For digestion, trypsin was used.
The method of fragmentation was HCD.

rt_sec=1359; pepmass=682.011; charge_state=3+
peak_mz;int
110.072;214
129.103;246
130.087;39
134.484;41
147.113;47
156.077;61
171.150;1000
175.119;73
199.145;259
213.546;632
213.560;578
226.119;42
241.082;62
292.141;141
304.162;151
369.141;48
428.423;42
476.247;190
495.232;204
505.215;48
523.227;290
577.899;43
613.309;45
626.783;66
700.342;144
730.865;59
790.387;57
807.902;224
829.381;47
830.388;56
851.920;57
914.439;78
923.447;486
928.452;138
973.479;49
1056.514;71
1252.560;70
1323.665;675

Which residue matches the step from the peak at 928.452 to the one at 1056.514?
Between the peaks lies a gap of 128.062, matching glutamine (Q), for which the residue mass is 128.059.

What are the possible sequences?
* VVGSSPGHPAVQVESHSGGQK - 0.99

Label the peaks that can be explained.
147.113: y1 | 476.247: y5 | 613.309: y6 | 700.342: y7 | 829.381: y8 | 928.452: y9 | 1056.514: y10 | 1323.665: y13 | 730.865: y14^2+ | 807.902: y16^2+ | 923.447: y19^2+ | 199.145: b2 | 129.103: y1-H2O | 130.087: y1-NH3 | 914.439: y19-H2O^2+ | 171.150: a2 | 292.141: internal PGH | 110.072: imm. H